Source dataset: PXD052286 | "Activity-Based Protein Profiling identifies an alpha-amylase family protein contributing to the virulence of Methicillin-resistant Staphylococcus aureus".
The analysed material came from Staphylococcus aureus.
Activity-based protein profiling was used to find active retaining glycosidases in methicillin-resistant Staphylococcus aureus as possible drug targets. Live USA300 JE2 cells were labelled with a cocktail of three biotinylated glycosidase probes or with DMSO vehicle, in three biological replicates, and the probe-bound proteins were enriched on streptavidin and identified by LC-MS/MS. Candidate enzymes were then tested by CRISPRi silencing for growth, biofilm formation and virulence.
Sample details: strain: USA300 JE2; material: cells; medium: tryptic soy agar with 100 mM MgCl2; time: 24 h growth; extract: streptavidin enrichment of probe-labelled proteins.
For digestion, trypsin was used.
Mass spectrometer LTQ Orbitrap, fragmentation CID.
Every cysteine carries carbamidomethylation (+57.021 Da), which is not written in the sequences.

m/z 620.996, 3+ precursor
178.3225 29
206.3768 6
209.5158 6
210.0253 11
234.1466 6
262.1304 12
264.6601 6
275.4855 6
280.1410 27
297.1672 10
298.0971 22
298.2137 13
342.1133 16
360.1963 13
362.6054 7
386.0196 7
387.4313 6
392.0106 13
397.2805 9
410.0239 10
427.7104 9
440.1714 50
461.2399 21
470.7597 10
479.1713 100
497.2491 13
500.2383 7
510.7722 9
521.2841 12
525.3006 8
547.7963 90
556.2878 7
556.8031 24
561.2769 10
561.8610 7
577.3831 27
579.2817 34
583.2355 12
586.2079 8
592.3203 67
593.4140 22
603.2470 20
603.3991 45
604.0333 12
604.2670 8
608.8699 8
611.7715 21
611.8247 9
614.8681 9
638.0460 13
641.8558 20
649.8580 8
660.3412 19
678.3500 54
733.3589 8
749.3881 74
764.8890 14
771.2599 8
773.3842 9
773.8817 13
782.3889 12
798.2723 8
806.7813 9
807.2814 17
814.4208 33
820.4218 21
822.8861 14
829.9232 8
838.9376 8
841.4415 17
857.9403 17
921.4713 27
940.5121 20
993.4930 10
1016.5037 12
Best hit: IAIVGSGN[+0.9840]GAVTAAVDMVSK, probability 90%
Calculated monoisotopic mass: 1859.9663 Da
Matched intensity: 28%
Cleavages seen: 10 of 19
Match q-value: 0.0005
Measured neutral mass: 1859.966 Da
Order not fixed by the main ion series: I1-A2, G5-A10, D16-V18, S19-K20
Assignments: 234.1466: y2, 298.2137: b3, 397.2805: b4, 461.2399: y9 2+, 510.7722: y10 2+, 561.2769: y5-H2O, 579.2817: y5, 660.3412: y6-H2O, 678.3500: y6, 749.3881: y7, 773.3842: y17-H2O 2+, 773.8817: y17-NH3 2+, 782.3889: y17 2+, 820.4218: y8, 829.9232: y18-H2O 2+, 838.9376: y18 2+, 841.4415: b10, 921.4713: y9, 940.5121: b11